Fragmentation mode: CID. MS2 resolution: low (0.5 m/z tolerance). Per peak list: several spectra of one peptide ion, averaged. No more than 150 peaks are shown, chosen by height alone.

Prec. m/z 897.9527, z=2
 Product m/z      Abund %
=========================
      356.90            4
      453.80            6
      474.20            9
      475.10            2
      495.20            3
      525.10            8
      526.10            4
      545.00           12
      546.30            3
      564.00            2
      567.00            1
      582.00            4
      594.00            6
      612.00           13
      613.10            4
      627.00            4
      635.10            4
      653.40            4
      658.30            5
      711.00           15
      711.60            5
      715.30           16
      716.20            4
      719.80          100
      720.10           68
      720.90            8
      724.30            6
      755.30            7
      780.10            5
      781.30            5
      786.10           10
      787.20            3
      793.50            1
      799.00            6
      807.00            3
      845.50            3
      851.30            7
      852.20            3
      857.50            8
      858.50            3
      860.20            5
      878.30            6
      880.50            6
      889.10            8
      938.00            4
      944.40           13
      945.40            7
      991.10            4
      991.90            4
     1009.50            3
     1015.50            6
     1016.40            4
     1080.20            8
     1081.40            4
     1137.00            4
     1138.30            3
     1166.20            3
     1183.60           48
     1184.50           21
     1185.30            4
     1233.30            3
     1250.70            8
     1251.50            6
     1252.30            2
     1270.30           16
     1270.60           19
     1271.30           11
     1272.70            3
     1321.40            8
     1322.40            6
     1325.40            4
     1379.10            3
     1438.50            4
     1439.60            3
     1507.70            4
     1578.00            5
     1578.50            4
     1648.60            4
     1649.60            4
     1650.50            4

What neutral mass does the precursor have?
The calculation (m/z − 1.00728) × 2 returns 1793.891 Da.

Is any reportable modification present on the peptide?
Yes. Modification entry: cyclisation to pyroglutamate on Q1.

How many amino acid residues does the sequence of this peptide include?
A total of 21 residues.

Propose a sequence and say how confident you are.
Q(-17.03)SSAPASPAASAAGLAGQAAK
Estimated probability: 99%

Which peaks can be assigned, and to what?
mz,ion
474.20,y5
545.00,y6
658.30,y7
715.30,y8
786.10,y9
857.50,y10
944.40,y11
1015.50,y12
1183.60,y14
1270.60,y15
719.80,y17++
755.30,y18++
799.00,y19++
356.90,b4
525.10,b6
612.00,b7
780.10,b9
851.30,b10
1009.50,b12
1321.40,b16
1648.60,b20
711.00,y17-H2O++
594.00,b7-H2O
889.10,precursor-H2O++
475.10,y5 M+1
613.10,b7 M+1
716.20,y8 M+1
787.20,y9 M+1
852.20,b10 M+1
858.50,y10 M+1
945.40,y11 M+1
1016.40,y12 M+1
1184.50,y14 M+1
1322.40,b16 M+1
1649.60,b20 M+1

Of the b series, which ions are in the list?
b4, b6, b7, b9, b10, b12, b16 and b20.

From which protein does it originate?
Calcium/calmodulin-dependent protein kinase type II subunit gamma (Camk2g, P11730), residues 319 to 339.

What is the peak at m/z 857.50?
The ion y10 gives the peak at m/z 857.50; it corresponds to the last 10 residues (AAGLAGQAAK), charge 1+.

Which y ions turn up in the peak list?
y5, y6, y7, y8, y9, y10, y11, y12, y14, y15, y17, y18 and y19.